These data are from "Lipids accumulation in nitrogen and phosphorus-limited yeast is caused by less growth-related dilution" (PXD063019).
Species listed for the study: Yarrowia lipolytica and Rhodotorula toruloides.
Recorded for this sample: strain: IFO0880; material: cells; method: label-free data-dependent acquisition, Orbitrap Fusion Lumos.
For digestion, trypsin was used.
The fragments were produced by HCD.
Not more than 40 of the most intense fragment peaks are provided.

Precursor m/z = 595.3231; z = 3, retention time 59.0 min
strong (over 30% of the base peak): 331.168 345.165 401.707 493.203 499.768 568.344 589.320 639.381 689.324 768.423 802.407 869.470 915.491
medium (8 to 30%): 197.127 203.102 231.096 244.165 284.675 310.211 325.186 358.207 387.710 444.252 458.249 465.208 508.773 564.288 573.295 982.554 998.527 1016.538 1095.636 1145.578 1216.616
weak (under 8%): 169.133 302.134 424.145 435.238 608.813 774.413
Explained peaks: y2 244.165; y3 358.207; y5 568.344; y5++ 284.675; y6 639.381; y7 768.423; y8 869.470; y8++ 435.238; y9 982.554; y10 1095.636; b4 493.203; b6 689.324; b6++ 345.165; b7 802.407; b7++ 401.707; b8 915.491; b8++ 458.249; b9 1016.538; b9++ 508.773; b10 1145.578; b10++ 573.295; b11 1216.616; b11++ 608.813; b9-H2O 998.527; b9-H2O++ 499.768; b10-H2O++ 564.288; a4 465.208; a7 774.413; precursor-H2O+++ 589.320; PV-CO internal 169.133; PV internal 197.127; TE-CO internal 203.102; TE internal 231.096; TEA internal 302.134; PVL internal 310.211; PIN internal 325.186
Best match: PEEHPVLLTEAPINPK 0.50; else PEEHPVLLTEAPLNPK 0.50
Precursor neutral mass: 1782.947 Da